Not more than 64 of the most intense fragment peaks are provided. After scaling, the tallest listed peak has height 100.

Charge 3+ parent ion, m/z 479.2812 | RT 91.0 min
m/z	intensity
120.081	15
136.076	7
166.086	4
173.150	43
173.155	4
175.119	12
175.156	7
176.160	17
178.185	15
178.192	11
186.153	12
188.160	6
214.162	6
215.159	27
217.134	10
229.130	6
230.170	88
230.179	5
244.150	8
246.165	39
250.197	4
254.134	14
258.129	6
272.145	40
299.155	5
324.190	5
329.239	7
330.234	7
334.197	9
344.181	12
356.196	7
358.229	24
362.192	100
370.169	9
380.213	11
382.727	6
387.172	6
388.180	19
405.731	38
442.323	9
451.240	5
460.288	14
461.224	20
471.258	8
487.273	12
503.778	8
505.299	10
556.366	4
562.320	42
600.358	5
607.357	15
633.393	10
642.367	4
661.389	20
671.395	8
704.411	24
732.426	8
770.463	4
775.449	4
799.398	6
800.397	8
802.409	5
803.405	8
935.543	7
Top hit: (tmt)-QFGVAPFTIAR
Conf.: 99%
Lower-ranked matches: none in contention
Modified residues: a TMT 6/10/11-plex tag on the N-terminus | Theoretical neutral mass: 1434.8186 Da | Precursor error: +2.2 ppm | Share of listed intensity explained: 32% | Bonds covered: 8 of 10 | Protein match: Collagen alpha-3(VI) chain (COL6A3, P12111) | Position in protein: 1361-1371 | Precursor neutral mass: 1434.822 Da | Residues the ladder does not order: T8-A10
Peak labels:
mz,ion
175.119,y1
460.288,y4
607.357,y5
704.411,y6
775.449,y7
358.229,b1
505.299,b2
562.320,b3
661.389,b4
732.426,b5
229.130,y2-NH3
330.234,a1
633.393,a4
120.081,imm F
230.170,whole tag

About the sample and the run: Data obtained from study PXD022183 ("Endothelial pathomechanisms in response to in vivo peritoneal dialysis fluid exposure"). Species of origin: Homo sapiens. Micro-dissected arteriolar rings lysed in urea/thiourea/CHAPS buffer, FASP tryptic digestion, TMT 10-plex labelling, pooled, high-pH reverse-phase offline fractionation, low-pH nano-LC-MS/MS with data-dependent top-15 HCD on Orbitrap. Digestion of the proteins employed trypsin. For these measurements the instrument was Q Exactive and fragmentation was done by HCD.